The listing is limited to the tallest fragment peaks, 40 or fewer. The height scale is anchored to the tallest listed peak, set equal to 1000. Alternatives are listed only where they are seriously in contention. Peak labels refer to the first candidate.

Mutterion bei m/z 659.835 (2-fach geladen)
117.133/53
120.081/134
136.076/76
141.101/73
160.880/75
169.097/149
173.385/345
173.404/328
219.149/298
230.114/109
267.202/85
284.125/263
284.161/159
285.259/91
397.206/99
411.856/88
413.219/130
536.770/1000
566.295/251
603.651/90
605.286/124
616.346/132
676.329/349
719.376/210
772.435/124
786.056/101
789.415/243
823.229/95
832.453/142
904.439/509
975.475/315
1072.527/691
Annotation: 605.286 is y5+; 676.329 is y6+ +A; 789.415 is y7+ +L; 904.439 is y8+ +D; 975.475 is y9+ +A; 1072.527 is y10+ +P; 536.770 is y10++; 219.149 is a2+; 141.101 is internal-PA-CO; 169.097 is internal-PA; 284.125 is internal-PAD; 120.081 is imm. F
Best candidate: FVPADLAETAER
Confidence: 99%
Molecular formula: C58H91N15O20 | Calculated monoisotopic mass: 1317.6565 Da | Matched intensity: 60% | Backbone bonds with an ion: 6 of 11 | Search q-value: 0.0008 | Protein: Long-chain-fatty-acid--CoA ligase (FEAC_00250, A0A0D8FY06) | Organism: Ferrimicrobium acidiphilum | Order taken from the database: F1-V2, E8-R12

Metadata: The sample derives from Ferrimicrobium acidiphilum DSM 19497. Cleaved with trypsin. Measured on Orbitrap Fusion (HCD).